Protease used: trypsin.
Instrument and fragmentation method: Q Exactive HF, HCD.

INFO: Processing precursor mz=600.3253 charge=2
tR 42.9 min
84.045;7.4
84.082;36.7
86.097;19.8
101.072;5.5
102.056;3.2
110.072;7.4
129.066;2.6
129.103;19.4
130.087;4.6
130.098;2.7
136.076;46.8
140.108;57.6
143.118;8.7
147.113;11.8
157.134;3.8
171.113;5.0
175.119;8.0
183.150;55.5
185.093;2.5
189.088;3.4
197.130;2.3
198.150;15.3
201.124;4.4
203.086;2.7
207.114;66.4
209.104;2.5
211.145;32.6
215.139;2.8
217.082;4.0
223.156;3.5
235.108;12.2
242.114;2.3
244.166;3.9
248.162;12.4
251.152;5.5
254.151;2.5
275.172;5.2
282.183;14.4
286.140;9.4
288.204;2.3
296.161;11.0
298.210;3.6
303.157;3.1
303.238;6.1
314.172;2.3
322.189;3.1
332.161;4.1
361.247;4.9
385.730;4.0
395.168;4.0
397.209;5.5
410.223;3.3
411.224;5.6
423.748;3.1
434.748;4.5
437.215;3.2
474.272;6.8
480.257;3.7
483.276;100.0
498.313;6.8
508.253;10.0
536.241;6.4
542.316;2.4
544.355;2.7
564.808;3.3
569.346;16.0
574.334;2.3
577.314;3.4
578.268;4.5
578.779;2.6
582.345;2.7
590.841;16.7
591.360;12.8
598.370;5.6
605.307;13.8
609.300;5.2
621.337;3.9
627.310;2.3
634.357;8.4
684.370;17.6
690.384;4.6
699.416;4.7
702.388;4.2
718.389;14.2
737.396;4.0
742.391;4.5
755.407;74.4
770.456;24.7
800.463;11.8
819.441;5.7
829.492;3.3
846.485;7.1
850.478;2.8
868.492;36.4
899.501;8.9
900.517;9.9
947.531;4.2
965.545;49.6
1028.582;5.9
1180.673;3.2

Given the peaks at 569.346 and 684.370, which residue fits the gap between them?
A gap of 115.024 fits aspartate (D), residue mass 115.027.

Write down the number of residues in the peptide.
Number of residues: 11.

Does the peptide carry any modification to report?
None.

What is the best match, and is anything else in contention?
AYPLADAHLTK
ID confidence: 99%

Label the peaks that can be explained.
m/z 84.082: immonium K-NH3
m/z 86.097: immonium L/I
m/z 110.072: immonium H
m/z 129.103: y1-H2O
m/z 130.087: y1-NH3
m/z 136.076: immonium Y
m/z 147.113: y1
m/z 183.150: PL-CO internal
m/z 197.130: LT-H2O internal
m/z 207.114: a2
m/z 209.104: AH internal
m/z 211.145: PL internal
m/z 215.139: LT internal
m/z 223.156: HL-CO internal
m/z 235.108: b2
m/z 248.162: y2
m/z 251.152: HL internal
m/z 282.183: PLA internal
m/z 322.189: AHL internal
m/z 332.161: b3
m/z 361.247: y3
m/z 395.168: ADAH internal
m/z 397.209: PLAD internal
m/z 434.748: y8²⁺
m/z 437.215: DAHL internal
m/z 474.272: y9-H2O²⁺
m/z 483.276: y9²⁺
m/z 564.808: y10²⁺
m/z 569.346: y5
m/z 605.307: PLADAH internal
m/z 684.370: y6
m/z 737.396: y7-H2O
m/z 755.407: y7
m/z 850.478: y8-H2O
m/z 868.492: y8
m/z 947.531: y9-H2O
m/z 965.545: y9

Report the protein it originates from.
NHP2-like protein 1 (SNU13, P55769), residues 10 to 20.

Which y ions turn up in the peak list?
y1, y2, y3, y5, y6, y7, y8, y9 and y10.

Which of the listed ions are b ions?
b2 and b3.